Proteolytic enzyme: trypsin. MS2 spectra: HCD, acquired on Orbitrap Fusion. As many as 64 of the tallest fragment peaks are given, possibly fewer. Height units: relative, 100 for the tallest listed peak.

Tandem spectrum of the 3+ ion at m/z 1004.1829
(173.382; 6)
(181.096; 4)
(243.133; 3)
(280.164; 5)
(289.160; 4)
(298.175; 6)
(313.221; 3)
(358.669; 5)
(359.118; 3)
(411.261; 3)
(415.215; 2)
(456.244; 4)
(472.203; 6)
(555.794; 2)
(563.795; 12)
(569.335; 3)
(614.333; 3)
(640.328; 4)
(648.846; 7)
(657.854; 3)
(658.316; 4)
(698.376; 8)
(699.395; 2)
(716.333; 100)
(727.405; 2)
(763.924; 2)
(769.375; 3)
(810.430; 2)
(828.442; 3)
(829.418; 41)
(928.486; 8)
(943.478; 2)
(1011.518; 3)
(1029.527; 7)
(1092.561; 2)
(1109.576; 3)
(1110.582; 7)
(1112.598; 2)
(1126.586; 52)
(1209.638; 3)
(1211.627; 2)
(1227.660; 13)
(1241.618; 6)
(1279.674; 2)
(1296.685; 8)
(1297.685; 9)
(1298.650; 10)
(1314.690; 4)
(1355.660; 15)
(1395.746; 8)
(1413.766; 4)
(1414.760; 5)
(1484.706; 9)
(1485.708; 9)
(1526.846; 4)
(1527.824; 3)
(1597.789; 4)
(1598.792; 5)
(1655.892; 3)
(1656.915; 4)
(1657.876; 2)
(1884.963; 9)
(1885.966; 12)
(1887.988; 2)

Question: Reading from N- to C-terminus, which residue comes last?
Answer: R = arginine.

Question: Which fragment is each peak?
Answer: 243.133 [int(LE)], 280.164 [int(PTV-H2O)], 289.160 [y3], 298.175 [int(PTV)], 358.669 [y7 2+], 359.118 [int(EGGD)], 411.261 [int(PTVI)], 415.215 [y8 2+], 456.244 [b5], 563.795 [y11 2+], 569.335 [b6], 716.333 [y7], 727.405 [b8], 810.430 [b9-H2O], 828.442 [b9], 829.418 [y8], 928.486 [y9], 1011.518 [b11-H2O], 1029.527 [b11], 1109.576 [y11-NH3], 1110.582 [b12-H2O], 1126.586 [y11], 1209.638 [b13-H2O], 1227.660 [b13], 1241.618 [y12], 1296.685 [b14-H2O], 1297.685 [b14-NH3], 1298.650 [y13], 1314.690 [b14], 1355.660 [y14], 1395.746 [b15-H2O], 1413.766 [b15], 1414.760 [b15 iso1], 1484.706 [y15], 1485.708 [y15 iso1], 1526.846 [b16], 1597.789 [y16], 1598.792 [y16 iso1], 1655.892 [b17], 1884.963 [b20], 1885.966 [b20 iso1]

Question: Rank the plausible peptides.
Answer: AVGIDLGTTNSVVSVLEGGDPTVIPNSEGGR
How sure: 0.99
Could also be: none in contention

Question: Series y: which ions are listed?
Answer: y3, y7, y8, y9, y11, y12, y13, y14, y15 and y16.

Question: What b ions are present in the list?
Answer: b5, b6, b8, b9, b11, b13, b14, b15, b16, b17 and b20.

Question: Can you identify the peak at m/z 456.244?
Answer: Identity of m/z 456.244: b5 - the first 5 residues (AVGID), charge 1+.

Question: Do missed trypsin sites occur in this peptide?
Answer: The peptide contains none.